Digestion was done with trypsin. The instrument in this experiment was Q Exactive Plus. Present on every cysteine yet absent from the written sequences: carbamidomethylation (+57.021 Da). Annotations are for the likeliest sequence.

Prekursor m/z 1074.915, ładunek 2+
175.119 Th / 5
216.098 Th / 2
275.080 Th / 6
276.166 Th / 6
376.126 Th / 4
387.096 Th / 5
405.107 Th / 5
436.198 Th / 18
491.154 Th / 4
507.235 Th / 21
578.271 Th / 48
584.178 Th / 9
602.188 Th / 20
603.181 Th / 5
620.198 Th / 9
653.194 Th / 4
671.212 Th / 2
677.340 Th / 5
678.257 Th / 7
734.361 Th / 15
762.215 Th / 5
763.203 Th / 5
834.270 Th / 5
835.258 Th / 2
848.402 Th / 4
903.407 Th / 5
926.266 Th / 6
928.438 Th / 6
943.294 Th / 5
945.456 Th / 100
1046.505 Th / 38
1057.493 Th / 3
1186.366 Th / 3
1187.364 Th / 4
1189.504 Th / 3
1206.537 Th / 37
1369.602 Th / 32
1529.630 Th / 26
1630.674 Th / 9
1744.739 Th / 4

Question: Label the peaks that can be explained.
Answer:
- y9+, 945.456
- y5+, 578.271
- y10+, 1046.505
- y11+, 1206.537
- y12+, 1369.602
- y13+, 1529.630
- y4+, 507.235
- b5-H2O+, 602.188
- y3+, 436.198
- y7+, 734.361
- y14+, 1630.674
- b5+, 620.198
- CN internal, 275.080
- y9-NH3+, 928.438
- b7-NH3+, 926.266
- y2+, 276.166
- b3+, 405.107
- y6+, 677.340
- b3-H2O+, 387.096
- b7+, 943.294
- y1+, 175.119
- b6-H2O+, 762.215
- b6-NH3+, 763.203
- y8+, 848.402
- b9-H2O+ iso1, 1187.364
- CNT internal, 376.126
- DCNT internal, 491.154
- y11-NH3+, 1189.504
- b9-H2O+, 1186.366
- NT internal, 216.098

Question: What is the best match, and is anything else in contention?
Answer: EDCNTCYCTPNGVAACTR
How sure: 0.99
Alternatives: none

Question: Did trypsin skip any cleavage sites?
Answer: No site was missed.

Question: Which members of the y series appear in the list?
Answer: y1, y2, y3, y4, y5, y6, y7, y8, y9, y10, y11, y12, y13 and y14.

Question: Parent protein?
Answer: Pacifastin domain-containing protein (NEZAVI_LOCUS463, A0A9P0E112), residues 170 to 187.